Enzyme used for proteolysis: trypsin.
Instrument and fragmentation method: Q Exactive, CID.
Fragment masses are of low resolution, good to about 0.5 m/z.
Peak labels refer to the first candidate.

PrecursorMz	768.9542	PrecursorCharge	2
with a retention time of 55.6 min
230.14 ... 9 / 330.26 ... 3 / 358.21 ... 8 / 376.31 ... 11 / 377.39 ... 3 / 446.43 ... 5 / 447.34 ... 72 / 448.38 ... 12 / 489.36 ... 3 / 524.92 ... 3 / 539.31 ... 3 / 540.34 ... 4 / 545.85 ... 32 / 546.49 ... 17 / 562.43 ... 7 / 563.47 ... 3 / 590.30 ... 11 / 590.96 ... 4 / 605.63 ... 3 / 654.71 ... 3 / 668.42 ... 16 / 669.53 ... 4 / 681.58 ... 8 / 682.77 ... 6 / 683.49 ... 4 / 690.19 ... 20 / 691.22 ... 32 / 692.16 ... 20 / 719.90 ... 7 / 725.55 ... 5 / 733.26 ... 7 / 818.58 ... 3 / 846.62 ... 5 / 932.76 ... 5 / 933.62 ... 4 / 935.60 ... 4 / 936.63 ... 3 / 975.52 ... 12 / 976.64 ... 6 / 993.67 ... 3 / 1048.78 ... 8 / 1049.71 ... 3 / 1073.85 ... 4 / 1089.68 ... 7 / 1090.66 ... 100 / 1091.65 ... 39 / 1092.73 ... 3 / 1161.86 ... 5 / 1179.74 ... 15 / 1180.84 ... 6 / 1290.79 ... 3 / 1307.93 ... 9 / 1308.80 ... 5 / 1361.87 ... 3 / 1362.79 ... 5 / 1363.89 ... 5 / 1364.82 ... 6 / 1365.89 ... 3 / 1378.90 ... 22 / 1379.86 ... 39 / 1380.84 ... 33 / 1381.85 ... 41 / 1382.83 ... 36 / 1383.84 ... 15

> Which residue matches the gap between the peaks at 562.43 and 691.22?
The interval measures 128.79 and matches glutamate (E), residue mass 129.04.

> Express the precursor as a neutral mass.
1535.894 Da, which is the difference m/z − 1.00728 multiplied by 2.

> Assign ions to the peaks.
y(1) +K(tmt): 376.31
y(2) +A: 447.34
y(3) +D: 562.43
y(4) +E: 691.22
y(5) +K(tmt): 1048.78
y(5)^2+: 524.92
y(6) +M: 1179.74
y(6)^2+: 590.30
b(1) +(tmt)-Q: 358.21
b(2) +M: 489.36
b(3) +K(tmt): 846.62
b(4) +E: 975.52
b(5) +D: 1090.66
b(5)^2+: 545.85
a(1): 330.26
a(3): 818.58
y(1) iso1: 377.39
y(2) iso1: 448.38
y(3) iso1: 563.47
b(4) iso1: 976.64
y(5) iso1: 1049.71
b(5) iso1: 1091.65
y(6) iso1: 1180.84

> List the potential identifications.
(tmt)-QMK(tmt)EDAK(tmt)
Confidence: 0.99